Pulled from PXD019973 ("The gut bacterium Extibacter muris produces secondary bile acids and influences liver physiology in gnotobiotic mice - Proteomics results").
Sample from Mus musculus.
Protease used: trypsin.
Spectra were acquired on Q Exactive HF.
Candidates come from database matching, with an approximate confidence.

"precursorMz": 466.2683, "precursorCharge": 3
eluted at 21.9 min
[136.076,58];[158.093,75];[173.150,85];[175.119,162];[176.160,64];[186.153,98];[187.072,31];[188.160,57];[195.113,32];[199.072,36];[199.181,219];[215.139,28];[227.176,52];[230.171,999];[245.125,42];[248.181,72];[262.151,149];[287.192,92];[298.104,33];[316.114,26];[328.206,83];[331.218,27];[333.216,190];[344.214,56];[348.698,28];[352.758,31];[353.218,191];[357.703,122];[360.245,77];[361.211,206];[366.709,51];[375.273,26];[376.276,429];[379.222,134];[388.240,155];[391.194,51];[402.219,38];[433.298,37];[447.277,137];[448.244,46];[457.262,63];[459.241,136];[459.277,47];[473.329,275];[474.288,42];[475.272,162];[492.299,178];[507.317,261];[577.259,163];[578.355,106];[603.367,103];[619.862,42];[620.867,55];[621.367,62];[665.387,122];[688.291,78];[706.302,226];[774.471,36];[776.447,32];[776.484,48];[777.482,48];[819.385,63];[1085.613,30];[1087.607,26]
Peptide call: GTSK(+229.16)ESAMK(+229.16)
Estimated confidence: confident
Precursor error: +2.4 ppm; Backbone bonds with an ion: 6 of 8; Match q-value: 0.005; Protein: Acyl-CoA-binding protein (Dbi, P31786); Taxon: Mus musculus
Fragment assignments:
mz,ion
376.28,y1
507.32,y2
578.36,y3
665.39,y4
619.86,y7²⁺
603.37,b4
366.71,b5²⁺
357.70,b5-H2O²⁺
230.17,intact tag